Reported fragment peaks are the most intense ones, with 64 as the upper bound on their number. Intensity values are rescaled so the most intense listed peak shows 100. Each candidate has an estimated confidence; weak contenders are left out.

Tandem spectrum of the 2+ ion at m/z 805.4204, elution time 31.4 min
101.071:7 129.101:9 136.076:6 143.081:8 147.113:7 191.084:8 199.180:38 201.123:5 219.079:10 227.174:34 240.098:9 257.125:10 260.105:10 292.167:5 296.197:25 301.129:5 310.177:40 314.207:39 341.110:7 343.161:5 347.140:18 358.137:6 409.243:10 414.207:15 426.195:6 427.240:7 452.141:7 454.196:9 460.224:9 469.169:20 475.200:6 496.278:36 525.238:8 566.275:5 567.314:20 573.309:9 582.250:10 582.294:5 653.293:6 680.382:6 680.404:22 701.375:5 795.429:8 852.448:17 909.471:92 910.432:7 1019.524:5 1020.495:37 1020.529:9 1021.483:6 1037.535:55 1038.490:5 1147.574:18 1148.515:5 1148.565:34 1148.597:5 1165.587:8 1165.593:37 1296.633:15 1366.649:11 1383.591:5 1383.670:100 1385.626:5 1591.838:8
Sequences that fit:
* IISMQQGGDLASVYK	high
Modifications: none
Calculated mass: 1608.8181 Da
Explained intensity: 79%
Bond coverage: 13 of 14
Order not fixed by the main ion series: none
Explained peaks: 1383.670 y13 | 909.471 y9 | 1037.535 y10 | 310.177 y2 | 314.207 b3 | 199.180 a2 | 1020.495 y10-NH3 | 496.278 y4 | 227.174 b2 | 1148.565 y11-NH3 | 296.197 b3-H2O | 680.404 y6 | 567.314 y5 | 1147.574 y11-H2O | 347.140 internal-SMQ | 852.448 y8 | 1296.633 y12 | 1366.649 y13-NH3 | 219.079 internal-SM | 409.243 y3 | 260.105 internal-MQ | 257.125 internal-QQ | 573.309 b5 | 129.101 y1-H2O | 460.224 internal-ISMQ | 191.084 internal-SM-CO | 1165.587 y11 | 795.429 y7 | 147.113 y1 | 101.071 immonium Q | 427.240 b4-H2O | 358.137 internal-QGGD | 475.200 internal-SMQQ | 136.076 immonium Y | 201.123 internal-IS | 292.167 y2-H2O | 701.375 b6 | 1019.524 y10-H2O | 343.161 internal-GGDL

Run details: The sample is from Schistosoma haematobium. Recorded for this sample: strain: Egyptian strain. Digest: trypsin. The mass spectrometer used for acquisition was TripleTOF 5600.